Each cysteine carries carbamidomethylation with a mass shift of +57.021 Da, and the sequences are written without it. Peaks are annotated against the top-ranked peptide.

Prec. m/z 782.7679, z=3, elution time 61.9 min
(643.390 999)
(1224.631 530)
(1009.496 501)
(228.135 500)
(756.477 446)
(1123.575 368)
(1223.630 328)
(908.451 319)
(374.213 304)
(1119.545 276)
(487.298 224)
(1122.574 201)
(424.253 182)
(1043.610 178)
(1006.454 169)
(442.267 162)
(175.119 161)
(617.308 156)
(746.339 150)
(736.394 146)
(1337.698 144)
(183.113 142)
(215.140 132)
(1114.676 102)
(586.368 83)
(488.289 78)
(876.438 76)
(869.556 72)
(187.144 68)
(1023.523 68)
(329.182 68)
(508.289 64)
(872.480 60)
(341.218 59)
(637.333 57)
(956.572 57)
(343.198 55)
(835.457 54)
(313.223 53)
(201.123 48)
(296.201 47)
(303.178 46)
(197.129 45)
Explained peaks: 175.119 y_1 +R, 303.178 y_2 +Q, 374.213 y_3 +A, 487.298 y_4 +L, 586.368 y_5 +V, 643.390 y_6 +G, 756.477 y_7 +L, 869.556 y_8 +L, 956.572 y_9 +S, 1043.610 y_10 +S, 1114.676 y_11 +A, 215.140 b_2 +LT, 617.308 b_6, 746.339 b_7 +E, 1006.454 b_9 +PY, 1119.545 b_10 +L, 197.129 b_2-H2O, 187.144 a_2, 183.113 SL-H2O internal, 201.123 SL internal, 341.218 GVLA internal
Matches:
- LTDMGVEPYLLASSLLGVLAQR (confidence 0.99)
Formula: C105H176N26O32S; Theoretical neutral mass: 2345.2665 Da; Intensity explained: 49%; Bonds covered: 16 of 21; Precursor neutral mass: 2345.282 Da

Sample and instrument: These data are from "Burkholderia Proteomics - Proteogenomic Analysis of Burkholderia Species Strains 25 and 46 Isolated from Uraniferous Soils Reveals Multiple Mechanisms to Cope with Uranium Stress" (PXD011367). The sample was taken from Burkholderia sp. H5.7(2011). Cell pellets lysed in SDS buffer with freeze-thaw and bead beating; SDS-PAGE lanes cut into four sections, in-gel trypsin digestion; nanoLC C18 60 min gradient, Q Exactive HF data-dependent MS/MS; three technical replicates. Recorded for this sample: strain: SRS-46; genome: SAMN08567954; material: cells; treatment: untreated (no uranium); dose: 0 µM uranium; time: 1 day; medium: 4 M medium with 0.04% yeast extract. The digestion used trypsin.